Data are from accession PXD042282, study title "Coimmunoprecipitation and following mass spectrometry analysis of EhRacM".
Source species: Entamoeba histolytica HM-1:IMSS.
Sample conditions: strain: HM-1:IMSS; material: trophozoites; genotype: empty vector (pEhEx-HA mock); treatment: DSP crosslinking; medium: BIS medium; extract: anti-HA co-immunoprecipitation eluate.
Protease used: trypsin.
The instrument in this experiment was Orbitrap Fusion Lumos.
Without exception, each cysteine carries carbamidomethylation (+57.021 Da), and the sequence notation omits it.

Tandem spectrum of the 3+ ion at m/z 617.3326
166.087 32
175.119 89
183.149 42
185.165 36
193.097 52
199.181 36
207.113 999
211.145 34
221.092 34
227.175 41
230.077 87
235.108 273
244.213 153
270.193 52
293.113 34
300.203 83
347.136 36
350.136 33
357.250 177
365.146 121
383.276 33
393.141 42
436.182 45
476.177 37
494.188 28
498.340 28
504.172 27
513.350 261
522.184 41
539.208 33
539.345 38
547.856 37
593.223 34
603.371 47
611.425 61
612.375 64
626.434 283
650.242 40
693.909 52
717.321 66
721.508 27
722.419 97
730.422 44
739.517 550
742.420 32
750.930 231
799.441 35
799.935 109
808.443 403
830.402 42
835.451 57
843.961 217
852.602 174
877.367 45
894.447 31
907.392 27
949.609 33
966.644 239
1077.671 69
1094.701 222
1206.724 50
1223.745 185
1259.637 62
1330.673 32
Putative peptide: YAN(deam)GGYEQNILLRPLK (confidence 99%)
Share of listed intensity explained: 81% | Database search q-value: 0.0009 | Species: Entamoeba histolytica
Ion assignments:
ion	m/z
y3	357.250
y4	513.350
y5	626.434
y6	739.517
y7	852.602
y8	966.644
y9	1094.701
y9^2	547.856
y10	1223.745
y10^2	612.375
y11^2	693.909
y12^2	722.419
y13^2	750.930
y14^2	808.443
y15^2	843.961
b2	235.108
b3	350.136
y8-NH3	949.609
y9-NH3	1077.671
y9-NH3^2	539.345
y10-NH3	1206.724
y10-H2O^2	603.371
y13-NH3^2	742.420
y14-H2O^2	799.441
y14-NH3^2	799.935
y15-NH3^2	835.451
a2	207.113
int PL-CO	183.149
int GY-CO	193.097
int IL-CO	199.181
int PL	211.145
int GY	221.092
int IL	227.175
int N(deam)GG	230.077
int LR	270.193
int YE	293.113
int LLR	383.276
int N(deam)GGY	393.141